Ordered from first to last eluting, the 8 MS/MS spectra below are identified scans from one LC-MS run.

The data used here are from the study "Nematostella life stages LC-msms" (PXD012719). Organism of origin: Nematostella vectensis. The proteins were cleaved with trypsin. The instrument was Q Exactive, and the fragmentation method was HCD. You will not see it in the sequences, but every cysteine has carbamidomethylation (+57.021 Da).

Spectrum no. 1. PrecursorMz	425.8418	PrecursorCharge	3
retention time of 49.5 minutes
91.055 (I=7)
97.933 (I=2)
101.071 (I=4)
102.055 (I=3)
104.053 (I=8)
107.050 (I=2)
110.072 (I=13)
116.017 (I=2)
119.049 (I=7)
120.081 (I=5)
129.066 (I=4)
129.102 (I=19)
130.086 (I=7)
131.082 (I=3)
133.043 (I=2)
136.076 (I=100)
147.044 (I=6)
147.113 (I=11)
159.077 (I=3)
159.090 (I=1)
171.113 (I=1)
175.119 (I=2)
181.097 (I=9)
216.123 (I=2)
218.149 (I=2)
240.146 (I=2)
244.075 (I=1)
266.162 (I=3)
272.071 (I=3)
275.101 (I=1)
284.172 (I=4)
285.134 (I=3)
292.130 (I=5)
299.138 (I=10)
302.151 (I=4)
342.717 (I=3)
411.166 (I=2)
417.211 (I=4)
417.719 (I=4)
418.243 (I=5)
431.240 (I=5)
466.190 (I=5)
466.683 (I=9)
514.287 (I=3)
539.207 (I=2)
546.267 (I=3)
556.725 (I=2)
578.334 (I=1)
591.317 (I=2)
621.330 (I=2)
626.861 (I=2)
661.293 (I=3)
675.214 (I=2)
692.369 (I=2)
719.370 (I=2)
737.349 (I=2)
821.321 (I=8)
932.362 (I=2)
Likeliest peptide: YYQCDDFHK - 0.99
PTMs: only the fixed ones
Theoretical neutral mass: 1274.5026 Da
Error: +0.7 ppm
Backbone bonds with an ion: 7 of 8
Neutral mass: 1274.504 Da
What each peak is: {"101.071": "imm(Q)", "110.072": "imm(H)", "120.081": "imm(F)", "129.102": "y1-H2O", "130.086": "y1-NH3", "133.043": "imm(C(cam))", "136.076": "imm(Y)", "147.113": "y1", "216.123": "y3(2+)", "266.162": "y2-H2O", "284.172": "y2", "285.134": "int(FH)", "292.130": "int(YQ)", "299.138": "a2", "411.166": "y6(2+)", "431.240": "y3", "466.190": "y7-H2O(2+)", "466.683": "y7-NH3(2+)", "546.267": "y4", "556.725": "y8(2+)", "661.293": "y5", "821.321": "y6", "932.362": "y7-NH3"}

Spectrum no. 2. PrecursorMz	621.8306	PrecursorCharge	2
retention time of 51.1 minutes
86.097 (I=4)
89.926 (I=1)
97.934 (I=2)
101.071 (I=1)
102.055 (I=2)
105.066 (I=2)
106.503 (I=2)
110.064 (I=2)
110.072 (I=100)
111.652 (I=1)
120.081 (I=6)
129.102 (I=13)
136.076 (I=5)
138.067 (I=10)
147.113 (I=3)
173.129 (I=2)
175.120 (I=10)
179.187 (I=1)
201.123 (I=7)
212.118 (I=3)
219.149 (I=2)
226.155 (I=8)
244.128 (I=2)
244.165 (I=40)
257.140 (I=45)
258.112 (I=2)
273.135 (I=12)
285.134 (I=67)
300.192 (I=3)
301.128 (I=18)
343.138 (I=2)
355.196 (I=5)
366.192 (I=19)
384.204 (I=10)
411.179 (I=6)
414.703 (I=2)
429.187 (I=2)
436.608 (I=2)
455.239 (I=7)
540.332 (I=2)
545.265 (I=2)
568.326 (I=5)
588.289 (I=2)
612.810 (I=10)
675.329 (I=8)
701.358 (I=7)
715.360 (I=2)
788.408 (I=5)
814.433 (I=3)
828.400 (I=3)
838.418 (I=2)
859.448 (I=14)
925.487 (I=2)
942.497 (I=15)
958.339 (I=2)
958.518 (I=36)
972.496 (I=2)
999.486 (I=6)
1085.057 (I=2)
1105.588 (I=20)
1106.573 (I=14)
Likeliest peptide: HFVALSTNEPK - 0.99
PTMs: none
Theoretical neutral mass: 1241.6404 Da
Error: +5.0 ppm
Backbone bonds with an ion: 7 of 10
Protein: Glucose-6-phosphate isomerase (NEMVEDRAFT_v1g189712, A7SGU1)
Taxon: Nematostella vectensis
Neutral mass: 1241.647 Da
What each peak is: {"86.097": "imm(L/I)", "102.055": "imm(E)", "110.072": "imm(H)", "120.081": "imm(F)", "129.102": "y1-H2O", "147.113": "y1", "173.129": "int(LS-CO)", "201.123": "int(LS)", "226.155": "y2-H2O", "244.165": "y2", "257.140": "a2", "285.134": "b2", "355.196": "y3-H2O", "366.192": "b3-H2O", "384.204": "b3", "455.239": "b4", "540.332": "a5", "568.326": "b5", "675.329": "y6", "788.408": "y7", "859.448": "y8", "958.518": "y9", "999.486": "b9", "1105.588": "y10"}

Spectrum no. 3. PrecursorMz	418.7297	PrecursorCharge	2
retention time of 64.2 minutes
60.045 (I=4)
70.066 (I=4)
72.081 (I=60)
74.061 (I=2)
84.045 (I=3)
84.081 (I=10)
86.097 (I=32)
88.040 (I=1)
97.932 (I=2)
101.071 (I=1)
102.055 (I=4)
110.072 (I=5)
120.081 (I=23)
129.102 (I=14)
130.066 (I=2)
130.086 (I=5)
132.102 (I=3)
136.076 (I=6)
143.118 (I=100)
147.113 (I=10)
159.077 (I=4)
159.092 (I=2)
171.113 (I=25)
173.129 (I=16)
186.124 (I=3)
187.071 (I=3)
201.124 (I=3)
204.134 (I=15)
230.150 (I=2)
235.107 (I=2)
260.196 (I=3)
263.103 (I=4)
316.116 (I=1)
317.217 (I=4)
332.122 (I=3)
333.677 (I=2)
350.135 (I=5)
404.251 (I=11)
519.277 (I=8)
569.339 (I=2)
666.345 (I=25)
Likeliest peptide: AVFDSLGK - 0.99
PTMs: none
Theoretical neutral mass: 835.4440 Da
Error: +1.0 ppm
Backbone bonds with an ion: 6 of 7
Protein: EF-hand domain-containing protein (NEMVEDRAFT_v1g184228, A7S0P5)
Taxon: Nematostella vectensis
Neutral mass: 835.445 Da
What each peak is: {"60.045": "imm(S)", "72.081": "imm(V)", "84.081": "imm(K-NH3)", "86.097": "imm(L/I)", "88.040": "imm(D)", "120.081": "imm(F)", "129.102": "y1-H2O", "130.086": "y1-NH3", "143.118": "a2", "147.113": "y1", "171.113": "b2", "173.129": "int(SL-CO)", "186.124": "y2-H2O", "201.124": "int(SL)", "204.134": "y2", "235.107": "int(FD-CO)", "263.103": "int(FD)", "317.217": "y3", "332.122": "int(FDS-H2O)", "333.677": "y6(2+)", "350.135": "int(FDS)", "404.251": "y4", "519.277": "y5", "666.345": "y6"}

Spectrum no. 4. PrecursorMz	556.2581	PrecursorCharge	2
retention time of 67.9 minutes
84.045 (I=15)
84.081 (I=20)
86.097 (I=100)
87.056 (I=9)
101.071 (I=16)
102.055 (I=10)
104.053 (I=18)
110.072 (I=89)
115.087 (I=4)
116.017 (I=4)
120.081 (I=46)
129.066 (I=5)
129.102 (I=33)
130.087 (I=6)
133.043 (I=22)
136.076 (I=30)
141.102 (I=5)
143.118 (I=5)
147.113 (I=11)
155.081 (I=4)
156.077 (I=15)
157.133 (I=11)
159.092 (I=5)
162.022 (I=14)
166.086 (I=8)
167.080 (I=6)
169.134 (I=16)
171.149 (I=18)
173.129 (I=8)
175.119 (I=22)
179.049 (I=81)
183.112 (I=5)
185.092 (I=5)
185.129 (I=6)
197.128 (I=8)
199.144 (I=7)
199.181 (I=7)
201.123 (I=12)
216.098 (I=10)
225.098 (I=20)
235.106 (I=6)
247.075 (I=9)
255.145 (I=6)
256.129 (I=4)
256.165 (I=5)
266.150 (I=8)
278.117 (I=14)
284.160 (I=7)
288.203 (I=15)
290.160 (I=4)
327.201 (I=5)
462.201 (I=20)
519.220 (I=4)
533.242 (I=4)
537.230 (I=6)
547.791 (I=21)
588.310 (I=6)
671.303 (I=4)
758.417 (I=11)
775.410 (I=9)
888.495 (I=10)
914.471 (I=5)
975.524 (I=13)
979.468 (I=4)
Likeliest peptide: ISSQYAPSVC - 0.98
PTMs: only the fixed ones
Theoretical neutral mass: 1110.5016 Da
Error: +0.1 ppm
Backbone bonds with an ion: 5 of 9
Protein: Coatomer subunit epsilon (NEMVEDRAFT_v1g227384, A7SPR7)
Taxon: Nematostella vectensis
Neutral mass: 1110.502 Da
What each peak is: {"84.045": "imm(Q-NH3)", "86.097": "imm(L/I)", "101.071": "imm(Q)", "133.043": "imm(C(cam))", "136.076": "imm(Y)", "173.129": "a2", "179.049": "y1", "183.112": "b2-H2O", "201.123": "b2", "256.129": "int(APS)", "266.150": "int(PSV-H2O)", "278.117": "y2", "284.160": "int(PSV)", "462.201": "y4", "533.242": "y5"}

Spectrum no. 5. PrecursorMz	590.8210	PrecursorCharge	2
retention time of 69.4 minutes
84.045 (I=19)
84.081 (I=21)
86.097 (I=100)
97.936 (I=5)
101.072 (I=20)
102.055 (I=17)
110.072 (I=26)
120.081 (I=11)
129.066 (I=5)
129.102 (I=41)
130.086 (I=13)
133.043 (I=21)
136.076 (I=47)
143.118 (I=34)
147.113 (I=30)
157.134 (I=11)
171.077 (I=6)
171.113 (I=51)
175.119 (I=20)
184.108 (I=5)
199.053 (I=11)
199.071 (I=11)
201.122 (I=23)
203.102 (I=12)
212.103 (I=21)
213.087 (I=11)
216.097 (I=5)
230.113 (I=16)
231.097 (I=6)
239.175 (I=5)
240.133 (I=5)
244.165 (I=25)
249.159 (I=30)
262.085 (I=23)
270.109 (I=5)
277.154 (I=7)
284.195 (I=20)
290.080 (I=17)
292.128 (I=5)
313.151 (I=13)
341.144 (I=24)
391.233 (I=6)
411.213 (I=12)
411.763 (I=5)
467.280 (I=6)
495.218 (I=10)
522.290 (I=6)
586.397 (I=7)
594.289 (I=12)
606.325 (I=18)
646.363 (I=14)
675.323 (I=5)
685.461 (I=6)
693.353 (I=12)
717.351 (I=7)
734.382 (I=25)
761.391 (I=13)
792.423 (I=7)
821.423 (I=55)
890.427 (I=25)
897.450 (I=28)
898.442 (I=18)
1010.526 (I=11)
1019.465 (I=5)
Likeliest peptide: VALYQSQFPK - 0.99
PTMs: none
Theoretical neutral mass: 1179.6288 Da
Error: -1.2 ppm
Backbone bonds with an ion: 7 of 9
Protein: Cytochrome c oxidase subunit 4 (NEMVEDRAFT_v1g240152, A7RRF4)
Taxon: Nematostella vectensis
Neutral mass: 1179.627 Da
What each peak is: {"84.045": "imm(Q-NH3)", "84.081": "imm(K-NH3)", "86.097": "imm(L/I)", "101.072": "imm(Q)", "120.081": "imm(F)", "129.102": "y1-H2O", "130.086": "y1-NH3", "136.076": "imm(Y)", "143.118": "a2", "147.113": "y1", "171.113": "b2", "244.165": "y2", "284.195": "b3", "391.233": "y3", "606.325": "y5", "717.351": "y6-NH3", "734.382": "y6", "897.450": "y7", "1010.526": "y8"}

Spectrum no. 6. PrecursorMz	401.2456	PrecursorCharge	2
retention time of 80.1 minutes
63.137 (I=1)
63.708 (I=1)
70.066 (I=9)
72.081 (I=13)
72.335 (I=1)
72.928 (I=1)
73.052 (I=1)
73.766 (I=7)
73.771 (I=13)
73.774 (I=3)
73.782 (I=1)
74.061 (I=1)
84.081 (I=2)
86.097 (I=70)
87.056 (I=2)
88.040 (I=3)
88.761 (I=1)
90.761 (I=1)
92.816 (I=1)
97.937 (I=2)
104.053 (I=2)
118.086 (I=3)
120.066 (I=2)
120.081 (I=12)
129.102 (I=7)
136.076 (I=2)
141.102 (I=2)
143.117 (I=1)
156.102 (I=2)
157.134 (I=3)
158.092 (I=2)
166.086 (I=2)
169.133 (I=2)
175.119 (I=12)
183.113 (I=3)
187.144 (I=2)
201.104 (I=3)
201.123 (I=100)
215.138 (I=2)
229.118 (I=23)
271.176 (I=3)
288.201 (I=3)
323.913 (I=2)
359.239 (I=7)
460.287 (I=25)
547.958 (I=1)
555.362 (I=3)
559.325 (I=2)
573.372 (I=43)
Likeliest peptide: DILTAIR - 0.98
PTMs: none
Theoretical neutral mass: 800.4756 Da
Error: +1.3 ppm
Backbone bonds with an ion: 5 of 6
Protein: dynamin GTPase (NEMVEDRAFT_v1g191557, A7SN34)
Taxon: Nematostella vectensis
Neutral mass: 800.477 Da
What each peak is: {"74.061": "imm(T)", "86.097": "imm(L/I)", "88.040": "a1", "158.092": "y1-NH3", "175.119": "y1", "187.144": "int(LT-CO)", "201.123": "a2", "215.138": "int(LT)", "229.118": "b2", "271.176": "y2-NH3", "288.201": "y2", "359.239": "y3", "460.287": "y4", "555.362": "y5-H2O", "573.372": "y5"}

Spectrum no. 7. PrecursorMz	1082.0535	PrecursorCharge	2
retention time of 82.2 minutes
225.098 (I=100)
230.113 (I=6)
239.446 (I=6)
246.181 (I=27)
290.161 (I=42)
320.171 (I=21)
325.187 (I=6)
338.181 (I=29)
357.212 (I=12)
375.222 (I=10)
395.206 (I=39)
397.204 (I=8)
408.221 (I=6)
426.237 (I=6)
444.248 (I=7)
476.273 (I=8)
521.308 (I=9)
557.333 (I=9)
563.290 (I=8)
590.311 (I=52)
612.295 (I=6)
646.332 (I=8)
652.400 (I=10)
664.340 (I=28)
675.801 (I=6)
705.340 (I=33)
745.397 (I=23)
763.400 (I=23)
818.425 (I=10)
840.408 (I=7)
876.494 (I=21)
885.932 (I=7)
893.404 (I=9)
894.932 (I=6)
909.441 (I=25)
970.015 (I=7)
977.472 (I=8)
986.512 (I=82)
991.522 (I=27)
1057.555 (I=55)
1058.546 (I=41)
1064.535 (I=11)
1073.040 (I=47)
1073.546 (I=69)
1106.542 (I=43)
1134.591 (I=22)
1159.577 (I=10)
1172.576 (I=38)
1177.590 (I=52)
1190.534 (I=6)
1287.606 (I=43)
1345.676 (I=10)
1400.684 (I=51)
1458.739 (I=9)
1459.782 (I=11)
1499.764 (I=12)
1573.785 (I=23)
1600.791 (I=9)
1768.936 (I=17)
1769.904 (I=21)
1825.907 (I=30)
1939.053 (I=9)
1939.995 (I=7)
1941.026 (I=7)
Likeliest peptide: HSLGPATVIDDAPAIDNTEVK - 0.99
PTMs: none
Theoretical neutral mass: 2162.0855 Da
Error: +3.2 ppm
Backbone bonds with an ion: 16 of 20
Protein: transketolase (NEMVEDRAFT_v1g162417, A7RT86)
Taxon: Nematostella vectensis
Neutral mass: 2162.092 Da
What each peak is: {"225.098": "b2", "246.181": "y2", "320.171": "b3-H2O", "338.181": "b3", "357.212": "y3-H2O", "375.222": "y3", "395.206": "b4", "397.204": "int(PAID)", "476.273": "y4", "563.290": "b6", "590.311": "y5", "612.295": "int(PAIDNT)", "646.332": "b7-H2O", "664.340": "b7", "705.340": "y6", "745.397": "b8-H2O", "763.400": "b8", "818.425": "y7", "876.494": "b9", "885.932": "b18-H2O(2+)", "894.932": "b18(2+)", "970.015": "y19(2+)", "986.512": "y9", "991.522": "b10", "1057.555": "y10", "1073.040": "prec-H2O(2+)", "1073.546": "prec-NH3(2+)", "1106.542": "b11", "1159.577": "b12-H2O", "1172.576": "y11", "1177.590": "b12", "1287.606": "y12", "1345.676": "b14", "1400.684": "y13", "1458.739": "b15", "1499.764": "y14", "1573.785": "b16", "1600.791": "y15", "1825.907": "y18"}

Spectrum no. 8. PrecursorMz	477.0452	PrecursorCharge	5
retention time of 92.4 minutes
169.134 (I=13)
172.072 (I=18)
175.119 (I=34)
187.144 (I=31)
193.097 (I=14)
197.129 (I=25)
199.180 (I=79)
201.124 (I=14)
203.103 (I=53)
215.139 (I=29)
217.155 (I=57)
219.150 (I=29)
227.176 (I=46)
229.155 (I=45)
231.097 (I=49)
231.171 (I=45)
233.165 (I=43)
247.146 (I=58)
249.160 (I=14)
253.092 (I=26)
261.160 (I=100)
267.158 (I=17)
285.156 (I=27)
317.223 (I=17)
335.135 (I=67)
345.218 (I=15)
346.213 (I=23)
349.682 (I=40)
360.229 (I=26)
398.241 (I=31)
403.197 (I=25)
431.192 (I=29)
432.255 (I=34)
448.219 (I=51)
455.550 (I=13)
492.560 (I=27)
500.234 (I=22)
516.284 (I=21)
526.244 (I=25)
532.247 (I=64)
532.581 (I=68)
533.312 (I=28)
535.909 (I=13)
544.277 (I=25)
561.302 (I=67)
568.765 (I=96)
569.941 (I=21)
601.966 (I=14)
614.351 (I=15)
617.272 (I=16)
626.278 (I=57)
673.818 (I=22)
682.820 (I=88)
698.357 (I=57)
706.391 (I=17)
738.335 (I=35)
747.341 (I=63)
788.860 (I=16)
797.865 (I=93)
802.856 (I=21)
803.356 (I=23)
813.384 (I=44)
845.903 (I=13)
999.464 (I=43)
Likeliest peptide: IINGYLLTEIDHWDHEKER - 0.99
PTMs: none
Theoretical neutral mass: 2380.1812 Da
Error: +3.5 ppm
Backbone bonds with an ion: 14 of 18
Protein: HSac2 domain-containing protein (NEMVEDRAFT_v1g127574, A7SQI5)
Taxon: Nematostella vectensis
Neutral mass: 2380.190 Da
What each peak is: {"172.072": "int(NG)", "175.119": "y1", "187.144": "int(LT-CO)", "197.129": "int(LT-H2O)", "199.180": "a2", "203.103": "int(TE-CO)", "215.139": "int(LT)", "227.176": "b2", "231.097": "int(TE)", "253.092": "int(DH)", "285.156": "int(ING)", "335.135": "int(NGY)", "349.682": "y5(2+)", "398.241": "b4", "432.255": "y3", "448.219": "int(INGY)", "455.550": "y10(3+)", "500.234": "y7(2+)", "532.247": "y12(3+)", "532.581": "y12(3+) isotope", "533.312": "a5", "544.277": "b5-NH3", "561.302": "b5", "568.765": "y8(2+)", "569.941": "y13(3+)", "617.272": "y9-H2O(2+)", "626.278": "y9(2+)", "673.818": "y10-H2O(2+)", "682.820": "y10(2+)", "698.357": "y5", "738.335": "y11-H2O(2+)", "747.341": "y11(2+)", "788.860": "y12-H2O(2+)", "797.865": "y12(2+)", "813.384": "y6", "999.464": "y7"}